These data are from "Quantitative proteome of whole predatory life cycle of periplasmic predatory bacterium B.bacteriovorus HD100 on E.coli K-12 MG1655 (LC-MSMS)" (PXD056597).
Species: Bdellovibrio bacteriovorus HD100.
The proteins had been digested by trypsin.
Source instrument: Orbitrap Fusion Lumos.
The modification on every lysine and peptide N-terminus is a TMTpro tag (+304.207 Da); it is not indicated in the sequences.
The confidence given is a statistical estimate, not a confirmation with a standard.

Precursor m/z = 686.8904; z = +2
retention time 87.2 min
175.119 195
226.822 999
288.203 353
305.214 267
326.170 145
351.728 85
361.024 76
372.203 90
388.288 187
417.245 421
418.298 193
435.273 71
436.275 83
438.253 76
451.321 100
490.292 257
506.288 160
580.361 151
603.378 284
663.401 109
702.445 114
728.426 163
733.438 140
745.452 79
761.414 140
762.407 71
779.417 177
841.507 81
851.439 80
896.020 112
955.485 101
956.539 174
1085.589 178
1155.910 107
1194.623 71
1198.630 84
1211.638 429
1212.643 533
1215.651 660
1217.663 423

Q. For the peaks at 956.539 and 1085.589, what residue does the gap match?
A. The gap amounts to 129.050; the matching residue is glutamate (E) at residue mass 129.043.

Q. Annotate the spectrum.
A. 175.119 = y1; 288.203 = y2; 417.245 = y3; 955.485 = y7; 418.298 = b1; 728.426 = b3; 841.507 = b4; 956.539 = b5; 1085.589 = b6; 305.214 = cleaved tag

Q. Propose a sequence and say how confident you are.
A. LYFLDELR
Probability correct: 0.98

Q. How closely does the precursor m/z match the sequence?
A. With a calculated m/z of 686.8934, the error comes to -4.4 ppm.

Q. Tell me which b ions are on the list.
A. b1, b3, b4, b5 and b6.